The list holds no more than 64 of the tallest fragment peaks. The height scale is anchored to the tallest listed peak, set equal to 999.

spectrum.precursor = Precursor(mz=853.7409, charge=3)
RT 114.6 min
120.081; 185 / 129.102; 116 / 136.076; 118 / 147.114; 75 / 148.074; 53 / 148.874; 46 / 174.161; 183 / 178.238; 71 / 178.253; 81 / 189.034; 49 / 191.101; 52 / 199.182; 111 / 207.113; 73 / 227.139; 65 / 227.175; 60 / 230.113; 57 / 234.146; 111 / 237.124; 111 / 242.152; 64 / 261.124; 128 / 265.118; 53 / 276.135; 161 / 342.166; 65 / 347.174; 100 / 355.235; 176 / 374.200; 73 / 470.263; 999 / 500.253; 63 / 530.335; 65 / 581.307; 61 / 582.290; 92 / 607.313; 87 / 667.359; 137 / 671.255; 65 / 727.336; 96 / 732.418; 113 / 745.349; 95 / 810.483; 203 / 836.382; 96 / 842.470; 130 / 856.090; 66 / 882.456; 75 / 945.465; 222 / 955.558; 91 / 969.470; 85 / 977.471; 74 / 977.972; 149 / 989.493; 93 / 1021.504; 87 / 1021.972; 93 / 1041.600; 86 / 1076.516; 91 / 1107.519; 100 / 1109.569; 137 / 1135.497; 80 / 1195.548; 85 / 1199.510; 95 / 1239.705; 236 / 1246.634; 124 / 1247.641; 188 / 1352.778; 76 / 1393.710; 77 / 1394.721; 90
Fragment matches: 667.36 = y5 | 882.46 = y7 | 1109.57 = y9 | 1246.63 = y10 | 1393.71 = y11 | 977.47 = y16(2+) | 276.14 = b3 | 347.17 = b4 | 120.08 = immonium F | 977.97 = y16(2+) M+1 | 1247.64 = y10 M+1 | 1394.72 = y11 M+1
Call: GAFAATSPSM[Oxidation]TQFHNLNTPFFTR
Estimated confidence: very likely
Calculated mass: 2558.2012 Da
Precursor error: -0.1 ppm
Bond coverage: 8 of 22
Stretches of unproven order: G1-F3, A5-S7, P8-Q12, N15-L16, N17-T18, P19-R23

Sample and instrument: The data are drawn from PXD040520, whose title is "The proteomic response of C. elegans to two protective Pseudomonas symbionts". Taxonomy: Caenorhabditis elegans. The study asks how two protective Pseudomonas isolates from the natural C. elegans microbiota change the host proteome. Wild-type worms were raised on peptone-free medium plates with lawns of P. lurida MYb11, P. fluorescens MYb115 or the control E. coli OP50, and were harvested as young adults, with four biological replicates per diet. Sample details: material: whole body; genotype: wild type; treatment: Escherichia coli OP50 (control); time: 12 h post L4 (young adult); medium: peptone-free medium plates. Proteolysis: trypsin. Instrument: Orbitrap Fusion Lumos (fragmentation by HCD).